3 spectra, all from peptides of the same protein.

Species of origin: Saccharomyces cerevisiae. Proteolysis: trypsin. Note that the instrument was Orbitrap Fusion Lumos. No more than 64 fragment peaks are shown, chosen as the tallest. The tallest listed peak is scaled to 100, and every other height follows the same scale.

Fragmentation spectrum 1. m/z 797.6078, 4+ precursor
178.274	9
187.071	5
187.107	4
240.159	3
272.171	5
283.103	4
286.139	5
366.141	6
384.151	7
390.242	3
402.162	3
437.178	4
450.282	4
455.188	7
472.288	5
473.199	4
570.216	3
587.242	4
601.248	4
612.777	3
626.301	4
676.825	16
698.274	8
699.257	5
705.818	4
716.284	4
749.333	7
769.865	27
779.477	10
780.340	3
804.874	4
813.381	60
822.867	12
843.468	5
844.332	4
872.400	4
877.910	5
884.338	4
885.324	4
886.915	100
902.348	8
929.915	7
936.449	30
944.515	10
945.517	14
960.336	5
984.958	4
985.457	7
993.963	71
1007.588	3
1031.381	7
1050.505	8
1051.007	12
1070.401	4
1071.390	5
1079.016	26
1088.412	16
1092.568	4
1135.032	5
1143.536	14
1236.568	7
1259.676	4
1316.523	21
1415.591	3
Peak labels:
  187.071 b2
  283.103 b3-18
  286.139 int. GLD
  384.151 b4-18
  402.162 b4
  450.282 y3
  455.188 b5-18
  473.199 b5
  570.216 b6-17
  587.242 b6
  626.301 y9^2
  676.825 y10^2
  698.274 b7-18
  699.257 b7-17
  716.284 b7
  769.865 y11^2
  804.874 y12-17^2
  813.381 y12^2
  877.910 y13-18^2
  884.338 b9-18
  885.324 b9-17
  886.915 y13^2
  902.348 b9
  936.449 y14^2
  984.958 y15-18^2
  985.457 y15-17^2
  993.963 y15^2
  1031.381 b10
  1050.505 y16^2
  1051.007 y16^2 M+1
  1070.401 b11-18
  1071.390 b11-17
  1079.016 y17^2
  1088.412 b11
  1135.032 y18-17^2
  1143.536 y18^2
  1236.568 y20^2
  1316.523 b13
  1415.591 b14
Match: EGNTANEGEEGLDVFSWTEEEEREFRK
ID confidence: almost certain, 99%

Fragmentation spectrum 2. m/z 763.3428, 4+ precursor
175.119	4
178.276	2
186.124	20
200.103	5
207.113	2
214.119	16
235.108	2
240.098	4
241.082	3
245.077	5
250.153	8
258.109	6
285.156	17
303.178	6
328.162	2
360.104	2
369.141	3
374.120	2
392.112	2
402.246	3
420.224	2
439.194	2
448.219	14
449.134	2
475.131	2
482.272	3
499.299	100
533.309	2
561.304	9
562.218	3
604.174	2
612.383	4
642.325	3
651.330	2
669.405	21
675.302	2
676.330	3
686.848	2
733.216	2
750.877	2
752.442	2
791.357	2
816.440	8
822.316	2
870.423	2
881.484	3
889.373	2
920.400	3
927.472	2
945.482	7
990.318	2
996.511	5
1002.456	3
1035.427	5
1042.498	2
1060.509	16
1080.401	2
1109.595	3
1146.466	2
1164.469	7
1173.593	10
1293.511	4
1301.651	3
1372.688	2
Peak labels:
  175.119 y1
  186.124 a2
  200.103 int. AQ
  207.113 int. AY-28
  214.119 b2
  235.108 int. AY
  240.098 int. EQ-18
  245.077 int. DE
  250.153 y4^2
  258.109 int. EQ
  285.156 b3
  303.178 y2
  328.162 int. GAAQ
  360.104 int. DDE
  374.120 int. EDE
  392.112 int. DEM(ox)
  402.246 y3
  420.224 a4
  448.219 b4
  449.134 int. DEM(ox)G
  475.131 int. DDED
  482.272 y4-17
  499.299 y4
  533.309 a5
  561.304 b5
  612.383 y5
  642.325 y11-18^2
  651.330 y11^2
  669.405 y6
  676.330 b6
  686.848 y12^2
  750.877 y14^2
  752.442 y7-64
  791.357 b7
  816.440 y7
  870.423 y16-18^2
  881.484 y8-64
  920.400 b8
  927.472 y8-18
  945.482 y8
  996.511 y9-64
  1035.427 b9
  1042.498 y9-18
  1060.509 y9
  1109.595 y10-64
  1146.466 b10-18
  1164.469 b10
  1173.593 y10
  1293.511 b11
  1301.651 y11
  1372.688 y12
Match: NVAYIDDEDEEQEGAAQLDEM(ox)GLPVQR
ID confidence: almost certain, 99%

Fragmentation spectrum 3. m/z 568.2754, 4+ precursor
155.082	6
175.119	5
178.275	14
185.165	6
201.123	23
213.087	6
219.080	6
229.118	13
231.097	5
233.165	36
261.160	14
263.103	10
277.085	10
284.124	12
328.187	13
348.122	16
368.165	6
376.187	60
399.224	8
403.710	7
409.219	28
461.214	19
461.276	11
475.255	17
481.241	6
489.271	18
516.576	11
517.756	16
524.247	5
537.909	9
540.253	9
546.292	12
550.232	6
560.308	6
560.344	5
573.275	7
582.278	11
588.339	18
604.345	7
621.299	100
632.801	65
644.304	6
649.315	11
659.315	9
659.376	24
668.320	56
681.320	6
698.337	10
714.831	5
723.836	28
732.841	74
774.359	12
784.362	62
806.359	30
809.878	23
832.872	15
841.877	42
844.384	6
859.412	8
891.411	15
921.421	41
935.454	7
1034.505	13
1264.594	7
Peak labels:
  175.119 y1
  201.123 int. DL-28
  213.087 int. PD
  219.080 int. AM(ox)
  229.118 int. DL
  231.097 int. TE
  233.165 a2
  261.160 b2
  263.103 int. FD
  277.085 int. M(ox)E
  328.187 int. DLV
  348.122 int. AM(ox)E
  376.187 b3
  399.224 int. DLVA
  409.219 y3
  461.214 y7^2
  461.276 a4
  475.255 int. FDLV
  481.241 int. TELH
  489.271 b4
  517.756 y8^2
  524.247 y4
  537.909 y13^3
  560.344 a5
  573.275 y9-18^2
  582.278 y9^2
  588.339 b5
  621.299 y5
  632.801 y10^2
  659.315 y11-18^2
  659.376 b6
  668.320 y11^2
  723.836 y12-18^2
  732.841 y12^2
  774.359 y13-64^2
  784.362 y6
  806.359 y13^2
  809.878 y14-64^2
  832.872 y14-18^2
  841.877 y14^2
  859.412 y15-64^2
  891.411 y15^2
  921.421 y7
  935.454 b8
  1034.505 y8
  1264.594 y10
Match: IFDLVAM(ox)EATELHYPDYAR
ID confidence: almost certain, 99%

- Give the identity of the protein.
  DNA replication licensing factor MCM2 (MCM2, P29469).

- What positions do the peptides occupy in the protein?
  NVAYIDDEDEEQEGAAQLDEMGLPVQR (125-151), IFDLVAMEATELHYPDYAR (270-288), EGNTANEGEEGLDVFSWTEEEEREFRK (460-486).

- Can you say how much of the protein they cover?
  8% of the protein: 73 of 868 residues.